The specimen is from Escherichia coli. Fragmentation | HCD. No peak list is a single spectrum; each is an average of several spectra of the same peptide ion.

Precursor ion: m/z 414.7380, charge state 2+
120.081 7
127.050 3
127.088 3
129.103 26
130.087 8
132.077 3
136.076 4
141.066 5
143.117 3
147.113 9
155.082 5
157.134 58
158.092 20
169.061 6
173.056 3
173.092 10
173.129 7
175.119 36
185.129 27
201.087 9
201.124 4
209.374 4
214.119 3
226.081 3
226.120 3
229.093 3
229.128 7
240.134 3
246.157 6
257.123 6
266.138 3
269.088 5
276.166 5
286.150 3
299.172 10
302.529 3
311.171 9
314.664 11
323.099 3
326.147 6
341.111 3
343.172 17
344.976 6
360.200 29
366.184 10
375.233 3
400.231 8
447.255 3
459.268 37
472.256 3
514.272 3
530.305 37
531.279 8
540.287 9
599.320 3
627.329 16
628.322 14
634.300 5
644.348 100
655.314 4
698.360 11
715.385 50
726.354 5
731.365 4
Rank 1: LANAVNAR
Posterior probability: 99%
Other candidates: none in contention
Modified residues: none | Intensity explained: 62% | Residues whose order the peaks leave open: none
Ion assignments:
644.348	y6
157.134	a2
715.385	y7
530.305	y5
459.268	y4
175.119	y1
360.200	y3
185.129	b2
158.092	y1-NH3
343.172	y3-NH3
698.360	y7-NH3
299.172	b3
229.128	y2-NH3
257.123	int ANA
246.157	y2
214.119	int VN